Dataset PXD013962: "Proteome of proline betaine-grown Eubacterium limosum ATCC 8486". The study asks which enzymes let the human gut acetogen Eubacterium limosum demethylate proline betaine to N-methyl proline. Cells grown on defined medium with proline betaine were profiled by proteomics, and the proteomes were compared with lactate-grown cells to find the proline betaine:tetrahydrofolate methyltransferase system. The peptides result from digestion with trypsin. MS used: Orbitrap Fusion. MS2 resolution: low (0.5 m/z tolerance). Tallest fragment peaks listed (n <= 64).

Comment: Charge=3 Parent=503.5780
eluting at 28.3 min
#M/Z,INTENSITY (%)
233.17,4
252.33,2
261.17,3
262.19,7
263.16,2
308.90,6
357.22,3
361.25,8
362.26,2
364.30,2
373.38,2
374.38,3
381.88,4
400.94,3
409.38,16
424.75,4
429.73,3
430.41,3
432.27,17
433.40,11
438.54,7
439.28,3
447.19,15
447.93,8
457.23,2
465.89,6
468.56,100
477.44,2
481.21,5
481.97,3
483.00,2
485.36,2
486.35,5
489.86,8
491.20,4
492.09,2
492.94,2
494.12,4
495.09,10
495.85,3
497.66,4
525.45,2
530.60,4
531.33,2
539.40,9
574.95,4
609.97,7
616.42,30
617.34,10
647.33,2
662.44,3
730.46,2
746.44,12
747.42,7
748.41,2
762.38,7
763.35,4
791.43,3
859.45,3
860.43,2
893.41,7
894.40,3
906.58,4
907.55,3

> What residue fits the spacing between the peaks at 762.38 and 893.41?
Delta = 131.03; match: methionine (M) (residue mass 131.04).

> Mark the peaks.
y2 = 262.19; y3 = 361.25; y3 13C = 362.26; y7(2+) = 374.38; y4 = 432.27; b7(2+) = 447.19; y5-NH3 = 486.35; b9(2+) = 539.40; b10(2+) = 574.95; y6 = 616.42; y6 13C = 617.34; b6 = 762.38; b6 13C = 763.35; b7 = 893.41; b7 13C = 894.40

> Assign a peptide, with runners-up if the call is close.
FSHFNEMLAAVDK (confidence 0.99)

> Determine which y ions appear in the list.
y2, y3, y4, y6 and y7.

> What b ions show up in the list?
b6, b7, b9 and b10.

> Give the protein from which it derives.
Exopolyphosphatase (B2M23_20365, A0AAC9QYN0), residues 101 to 113; the same sequence is also encoded elsewhere (other genes: 1).

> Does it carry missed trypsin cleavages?
It has none.